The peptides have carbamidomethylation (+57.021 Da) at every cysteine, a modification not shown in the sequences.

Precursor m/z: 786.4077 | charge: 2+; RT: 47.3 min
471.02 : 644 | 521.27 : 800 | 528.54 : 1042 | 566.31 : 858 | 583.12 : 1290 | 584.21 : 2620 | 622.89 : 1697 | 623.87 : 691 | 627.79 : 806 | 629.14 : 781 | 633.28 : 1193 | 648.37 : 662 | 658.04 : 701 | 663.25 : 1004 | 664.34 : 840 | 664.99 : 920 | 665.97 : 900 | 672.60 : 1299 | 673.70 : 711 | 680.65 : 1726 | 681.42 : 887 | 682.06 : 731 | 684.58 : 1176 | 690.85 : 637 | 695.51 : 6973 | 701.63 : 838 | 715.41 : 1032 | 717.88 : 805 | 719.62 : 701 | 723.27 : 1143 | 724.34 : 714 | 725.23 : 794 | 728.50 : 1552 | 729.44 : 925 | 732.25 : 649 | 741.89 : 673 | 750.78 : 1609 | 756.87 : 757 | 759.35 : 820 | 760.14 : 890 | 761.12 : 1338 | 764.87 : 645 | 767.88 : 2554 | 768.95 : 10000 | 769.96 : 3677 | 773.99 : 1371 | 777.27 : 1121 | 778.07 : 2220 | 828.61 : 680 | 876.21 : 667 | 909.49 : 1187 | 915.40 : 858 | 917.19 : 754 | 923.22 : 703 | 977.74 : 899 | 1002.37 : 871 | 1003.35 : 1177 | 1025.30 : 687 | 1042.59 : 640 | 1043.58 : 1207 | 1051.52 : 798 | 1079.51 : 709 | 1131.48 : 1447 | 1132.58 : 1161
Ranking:
* DLVIESHDAAFQVK (99%)
Modifications: none | Molecular formula: C70H110N18O23 | Calculated monoisotopic mass: 1570.7991 Da | Precursor mass error: +1.1 ppm | Share of listed intensity explained: 16% | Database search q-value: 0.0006 | Observed mass: 1570.801 Da | Residues the ladder does not order: D1-L2, H7-D8, F11-K14
Matched peaks: y4 521.27; y10^2+ 566.31; y11^2+ 622.89; y6 663.25; y12^2+ 672.60; precursor-H2O^2+ 777.27; b8 909.49; y8 915.40; y9 1002.37; b10 1051.52; y10 1131.48; y10 isotope 1132.58

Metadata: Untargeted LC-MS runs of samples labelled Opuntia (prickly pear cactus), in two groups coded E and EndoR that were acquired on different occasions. Digestion was done with trypsin. The method of fragmentation was CID. Fragment masses are of low resolution, good to about 0.5 m/z.